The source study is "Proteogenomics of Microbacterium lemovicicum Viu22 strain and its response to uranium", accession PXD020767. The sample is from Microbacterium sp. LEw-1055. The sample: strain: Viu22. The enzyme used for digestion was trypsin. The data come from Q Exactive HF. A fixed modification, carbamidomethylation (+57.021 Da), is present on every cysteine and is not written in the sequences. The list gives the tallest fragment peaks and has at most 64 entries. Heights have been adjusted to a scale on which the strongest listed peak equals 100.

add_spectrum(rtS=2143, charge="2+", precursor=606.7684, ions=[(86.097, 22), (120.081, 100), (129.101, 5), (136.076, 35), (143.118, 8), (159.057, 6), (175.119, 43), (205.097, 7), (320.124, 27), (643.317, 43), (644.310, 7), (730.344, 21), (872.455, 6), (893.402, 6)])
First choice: FGDYSPQGADR [99%]
PTMs: none; Formula: C52H73N15O19; Monoisotopic mass: 1211.5207 Da; Precursor mass error: +1.3 ppm; Cleavages seen: 5 of 10; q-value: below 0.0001; Measured neutral mass: 1211.522 Da; Residues whose order the peaks leave open: F1-G2, P6-D10
Peak labels: 120.081 F immonium | 175.119 y(1) | 643.317 y(6) | 136.076 Y immonium | 320.124 b(3) | 730.344 y(7) | 205.097 b(2) | 893.402 y(8)